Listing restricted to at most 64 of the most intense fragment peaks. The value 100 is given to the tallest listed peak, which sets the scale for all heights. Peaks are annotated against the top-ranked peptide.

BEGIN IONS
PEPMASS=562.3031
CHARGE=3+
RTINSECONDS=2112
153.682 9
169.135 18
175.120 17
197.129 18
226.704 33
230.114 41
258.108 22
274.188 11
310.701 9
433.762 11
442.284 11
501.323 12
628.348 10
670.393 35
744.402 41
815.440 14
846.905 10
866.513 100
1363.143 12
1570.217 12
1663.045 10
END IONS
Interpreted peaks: 175.120 (y1 +R) | 274.188 (y2 +V) | 501.323 (y4 +NL) | 744.402 (y7 +GGE) | 815.440 (y8 +A) | 628.348 (b5) | 258.108 (internal-EAG)
Potential peptides:
- VKREDLEAGGENLVR | 90%
Formula: C70H121N23O25
Bonds covered: 6 of 14
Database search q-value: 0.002
Species: Homo sapiens
Order not fixed by the main ion series: V1-D5, L6-E7, G9-E11, N12-L13

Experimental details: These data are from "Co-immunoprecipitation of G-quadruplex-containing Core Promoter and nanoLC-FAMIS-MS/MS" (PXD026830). The sample originates from Homo sapiens. Conditions of this sample: strain: HEK293T; material: nuclear extract; extract: pull-down with biotinylated G4-containing core promoter DNA; treatment: vehicle (DMSO). The protease used was trypsin. The mass spectrometer used was Orbitrap Exploris 480, with HCD as the fragmentation method.